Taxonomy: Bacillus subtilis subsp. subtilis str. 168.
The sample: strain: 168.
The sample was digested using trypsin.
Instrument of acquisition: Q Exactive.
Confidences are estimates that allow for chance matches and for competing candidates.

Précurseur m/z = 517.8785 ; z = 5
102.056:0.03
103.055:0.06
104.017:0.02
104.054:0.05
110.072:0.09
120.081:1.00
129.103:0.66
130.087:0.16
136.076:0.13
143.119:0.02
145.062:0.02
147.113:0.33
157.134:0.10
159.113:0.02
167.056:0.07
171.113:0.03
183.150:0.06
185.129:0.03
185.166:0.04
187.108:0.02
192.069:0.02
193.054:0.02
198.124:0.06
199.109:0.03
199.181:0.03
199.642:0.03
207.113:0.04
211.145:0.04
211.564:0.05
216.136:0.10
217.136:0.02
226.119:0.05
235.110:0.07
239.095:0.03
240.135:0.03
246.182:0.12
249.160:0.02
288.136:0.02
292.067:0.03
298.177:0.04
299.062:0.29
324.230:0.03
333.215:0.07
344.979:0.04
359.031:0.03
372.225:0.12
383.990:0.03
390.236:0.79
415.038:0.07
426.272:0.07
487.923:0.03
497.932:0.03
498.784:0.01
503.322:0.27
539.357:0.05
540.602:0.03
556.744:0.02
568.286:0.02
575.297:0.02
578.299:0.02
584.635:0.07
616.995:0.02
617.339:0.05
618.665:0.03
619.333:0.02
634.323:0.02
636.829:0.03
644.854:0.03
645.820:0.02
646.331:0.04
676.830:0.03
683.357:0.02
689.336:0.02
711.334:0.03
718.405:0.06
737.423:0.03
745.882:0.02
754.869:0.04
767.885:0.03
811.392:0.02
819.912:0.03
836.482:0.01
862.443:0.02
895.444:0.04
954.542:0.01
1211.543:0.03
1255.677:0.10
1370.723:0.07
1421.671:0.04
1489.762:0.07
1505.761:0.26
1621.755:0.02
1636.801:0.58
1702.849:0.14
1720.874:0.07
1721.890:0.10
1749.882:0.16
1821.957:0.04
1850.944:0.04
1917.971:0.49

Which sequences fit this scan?
KSPILVYGHMEPHM[+15.9949]IVSFLGSVK 0.90 / KSPILVYGHM[+15.9949]EPHMIVSFLGSVK 0.10
Too few site-determining ions to place the modification firmly.

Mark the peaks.
imm(E)	102.056
imm(M)	104.054
imm(H)	110.072
imm(F)	120.081
y1-H2O	129.103
y1-NH3	130.087
imm(Y)	136.076
internal LG-CO	143.119
internal GS	145.062
y1	147.113
internal LG	171.113
internal PI-CO	183.150
y4-NH3^2+	187.108
b2-H2O	198.124
b2-NH3	199.109
internal SF-CO	207.113
internal PI	211.145
b2	216.136
internal SF	235.110
y2	246.182
internal SPI	298.177
internal PIL	324.230
y3	333.215
y4-H2O	372.225
y4	390.236
b4	426.272
y5	503.322
b5	539.357
b16^3+	616.995
y11^2+	617.339
y7	737.423
b13	1489.762
b14	1636.801
a15	1721.890
b15	1749.882
b17-H2O	1917.971

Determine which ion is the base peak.
The peak at m/z 120.081 comes from imm(F), that is, the immonium ion of phenylalanine.